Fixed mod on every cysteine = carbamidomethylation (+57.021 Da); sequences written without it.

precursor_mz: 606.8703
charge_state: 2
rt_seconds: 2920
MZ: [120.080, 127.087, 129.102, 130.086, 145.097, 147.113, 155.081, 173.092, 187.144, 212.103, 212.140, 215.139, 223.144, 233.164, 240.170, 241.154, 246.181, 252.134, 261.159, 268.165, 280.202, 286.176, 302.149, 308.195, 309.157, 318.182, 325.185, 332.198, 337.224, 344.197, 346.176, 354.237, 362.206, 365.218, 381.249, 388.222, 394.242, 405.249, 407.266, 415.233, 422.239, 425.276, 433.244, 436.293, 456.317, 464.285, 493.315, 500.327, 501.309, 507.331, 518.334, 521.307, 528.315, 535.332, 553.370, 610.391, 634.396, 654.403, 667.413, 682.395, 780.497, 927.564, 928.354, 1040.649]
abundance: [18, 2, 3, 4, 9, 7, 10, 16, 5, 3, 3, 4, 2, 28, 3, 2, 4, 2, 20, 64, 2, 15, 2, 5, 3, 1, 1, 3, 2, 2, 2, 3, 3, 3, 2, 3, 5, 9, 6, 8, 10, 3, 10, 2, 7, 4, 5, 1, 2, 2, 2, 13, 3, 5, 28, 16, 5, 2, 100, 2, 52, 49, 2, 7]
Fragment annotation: 120.080 imm F, 129.102 y1-H2O, 130.086 y1-NH3, 145.097 a2, 147.113 y1, 155.081 b2-H2O, 173.092 b2, 187.144 int TI-CO, 212.103 int GGP, 215.139 int TI, 233.164 int IF-CO, 246.181 y2, 252.134 int GPP, 261.159 int IF, 268.165 b3-H2O, 286.176 b3, 308.195 int PPL, 309.157 int GGPP, 318.182 int FLG, 325.185 int LGGP, 344.197 int TIF-H2O, 362.206 int TIF, 365.218 int GPPL, 405.249 a4, 407.266 int PPLV, 415.233 b4-H2O, 433.244 b4, 456.317 y4, 464.285 y9 2+, 528.315 b5-H2O, 553.370 y5, 610.391 y6, 667.413 y7, 780.497 y8, 927.564 y9, 1040.649 y10
Potential peptides:
  ATIFLGGPPLVK (prob. 0.99)
Modified residues: none
Molecular formula: C59H97N13O14
Theoretical neutral mass: 1211.7278 Da
Precursor mass error: -1.4 ppm
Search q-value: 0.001
Measured neutral mass: 1211.726 Da
Specificity: one end was not made by the enzyme
Order taken from the database: A1-T2, P9-L10

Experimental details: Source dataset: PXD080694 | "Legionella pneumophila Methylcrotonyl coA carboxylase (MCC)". Species in the dataset: Legionella pneumophila subsp. pneumophila and Legionella pneumophila subsp. pneumophila str. Philadelphia 1. Endogenous methylcrotonyl-CoA carboxylase from Legionella pneumophila was purified by affinity chromatography and resolved by SDS-PAGE. Excised gel bands were analysed by mass spectrometry to confirm the protein components identified in the cryo-EM structure. Sample conditions: strain: Philadelphia 1 (ATCC 33152); extract: StrepXT affinity purification, SDS-PAGE gel band. The enzyme used for digestion was trypsin. Measurements were performed with Orbitrap Exploris 240 as the instrument.